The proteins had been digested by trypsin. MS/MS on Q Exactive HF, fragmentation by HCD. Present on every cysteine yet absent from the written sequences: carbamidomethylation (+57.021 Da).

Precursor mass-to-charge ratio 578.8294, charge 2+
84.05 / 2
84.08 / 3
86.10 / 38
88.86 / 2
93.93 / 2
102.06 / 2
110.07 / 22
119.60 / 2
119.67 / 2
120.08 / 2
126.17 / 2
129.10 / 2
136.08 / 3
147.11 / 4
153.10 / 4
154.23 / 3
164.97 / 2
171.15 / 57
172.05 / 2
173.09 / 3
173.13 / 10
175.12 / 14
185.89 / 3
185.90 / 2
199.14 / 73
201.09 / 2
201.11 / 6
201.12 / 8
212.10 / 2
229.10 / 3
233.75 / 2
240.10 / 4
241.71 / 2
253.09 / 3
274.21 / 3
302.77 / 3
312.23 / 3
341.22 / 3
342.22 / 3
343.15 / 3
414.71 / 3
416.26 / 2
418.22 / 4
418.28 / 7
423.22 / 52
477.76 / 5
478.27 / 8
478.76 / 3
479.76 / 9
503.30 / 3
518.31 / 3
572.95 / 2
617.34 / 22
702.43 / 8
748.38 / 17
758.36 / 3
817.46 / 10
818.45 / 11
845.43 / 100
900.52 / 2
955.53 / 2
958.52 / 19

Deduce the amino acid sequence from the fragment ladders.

The precursor appears at m/z 578.8294 with charge 2+; its neutral mass is 1155.644 Da.

Take water plus a proton (19.018) as the start and read the y series from the C-terminus:
y1 175.12: +156.10 = R
y3 416.26: +241.14 = a gap that fits L/I + Q (order open)
y4 503.30: +87.04 = S
y5 617.34: +114.04 = N
y6 748.38: +131.04 = M
y7 845.43: +97.05 = P
y8 958.52: +113.09 = L/I
From the final y ion to the whole peptide (MH+): 198.13 = maybe V + V

b series, read from the N-terminus, beginning at a proton (1.007):
b2 199.14: +198.13 = maybe V + V
b3 312.23: +113.09 = L/I

Result: [198.13 Da]LPMNS[241.14 Da]R, incomplete where a mass is shown. Leu and Ile weigh the same, so both are written L.

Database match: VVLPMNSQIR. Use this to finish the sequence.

198.13 Da is VV, whose residues add up to 198.137.
241.14 Da is QI, whose residues add up to 241.143.
Calculated mass 1155.643 Da; observed 1155.644 Da.

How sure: 99%
Peak assignments:
84.05	immonium Q-NH3
86.10	immonium L/I
171.15	a2
175.12	y1
199.14	b2
201.11	internal PM-CO
229.10	internal PM
312.23	b3
343.15	internal PMN
414.71	y7-NH3 2+
416.26	y3
423.22	y7 2+
479.76	y8 2+
503.30	y4
617.34	y5
748.38	y6
845.43	y7
958.52	y8